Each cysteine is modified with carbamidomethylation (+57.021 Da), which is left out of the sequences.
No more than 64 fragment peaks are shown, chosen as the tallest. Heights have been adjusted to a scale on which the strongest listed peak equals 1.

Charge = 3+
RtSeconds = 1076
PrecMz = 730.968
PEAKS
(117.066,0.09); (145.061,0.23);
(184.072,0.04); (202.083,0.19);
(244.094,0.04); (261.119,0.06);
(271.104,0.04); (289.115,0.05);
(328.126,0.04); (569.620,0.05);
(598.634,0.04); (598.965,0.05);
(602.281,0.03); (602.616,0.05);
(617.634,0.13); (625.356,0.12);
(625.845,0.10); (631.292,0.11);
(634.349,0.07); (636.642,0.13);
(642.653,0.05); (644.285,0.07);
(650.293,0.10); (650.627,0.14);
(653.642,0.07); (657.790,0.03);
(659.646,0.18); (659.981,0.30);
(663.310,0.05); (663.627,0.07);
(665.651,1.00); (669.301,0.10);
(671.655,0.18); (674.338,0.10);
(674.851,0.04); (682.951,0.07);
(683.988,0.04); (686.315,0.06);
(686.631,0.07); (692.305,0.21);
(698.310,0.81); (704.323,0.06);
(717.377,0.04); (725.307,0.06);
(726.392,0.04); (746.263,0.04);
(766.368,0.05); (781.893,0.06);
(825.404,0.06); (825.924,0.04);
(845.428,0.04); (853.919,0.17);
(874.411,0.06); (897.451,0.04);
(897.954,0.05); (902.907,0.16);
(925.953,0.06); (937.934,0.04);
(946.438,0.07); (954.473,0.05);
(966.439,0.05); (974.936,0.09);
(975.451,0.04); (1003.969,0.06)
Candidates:
* SGGSGSES[Phospho]DHTTRSS[Phospho]LRGPR 0.25
* SGGSGSES[Phospho]DHTTRS[Phospho]SLRGPR 0.20
* SGGSGSES[Phospho]DHTT[Phospho]RSSLRGPR 0.10
* SGGSGSES[Phospho]DHT[Phospho]TRSSLRGPR 0.10
Neutral mass: 2189.882 Da
Peaks accounted for, taking the likeliest candidate:
- y11++, 674.338
- y18+++, 682.951
- b2, 145.061
- b3, 202.083
- b4, 289.115
- y11-H3PO4++, 625.356
- y13-H3PO4++, 766.368
- y15-H3PO4++, 874.411
- y16-H3PO4++, 902.907
- y17-H3PO4++, 946.438
- y18-H3PO4++, 974.936
- b3-H2O, 184.072
- b4-H2O, 271.104
- b5-H2O, 328.126
- b9-H3PO4, 746.263
- a2, 117.066
- a4, 261.119
- prec-H3PO4+++, 698.310
- prec-NH3+++, 725.307

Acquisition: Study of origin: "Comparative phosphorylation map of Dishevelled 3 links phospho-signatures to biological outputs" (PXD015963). Sample source (organism): Homo sapiens. Experimental condition: strain: HEK293T; material: cells, anti-FLAG immunoprecipitate (DVL3 gel band); genotype: FLAG-DVL3 overexpression; treatment: control (empty vector pcDNA3); extract: TiO2 phosphopeptide enrichment. Digestion: trypsin. Data were collected with HCD fragmentation on LTQ Orbitrap Elite.